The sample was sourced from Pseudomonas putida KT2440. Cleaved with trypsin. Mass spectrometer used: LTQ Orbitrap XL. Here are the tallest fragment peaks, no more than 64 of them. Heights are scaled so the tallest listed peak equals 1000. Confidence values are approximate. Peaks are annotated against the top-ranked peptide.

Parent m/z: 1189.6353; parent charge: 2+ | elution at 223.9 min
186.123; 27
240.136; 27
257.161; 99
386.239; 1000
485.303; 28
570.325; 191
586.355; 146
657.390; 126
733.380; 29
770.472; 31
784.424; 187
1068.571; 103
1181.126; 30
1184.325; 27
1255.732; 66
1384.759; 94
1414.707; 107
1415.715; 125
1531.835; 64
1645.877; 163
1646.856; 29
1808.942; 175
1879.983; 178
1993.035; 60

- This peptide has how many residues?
  Peptide length = 23 residues.

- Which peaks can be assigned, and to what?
  186.123,internal GK
240.136,internal PAA
257.161,internal AGK
386.239,y(4)
570.325,b(6)
586.355,y(6)
657.390,y(7)
733.380,b(7)
770.472,y(8)
1068.571,y(21)^2+
1181.126,parent-NH3^2+
1255.732,y(13)
1384.759,y(14)
1531.835,y(15)
1645.877,y(16)
1808.942,y(17)
1879.983,y(18)
1993.035,b(19)

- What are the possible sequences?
  IEAGKAYNFEEAATLLASLPAAK
Confidence: secure, 99%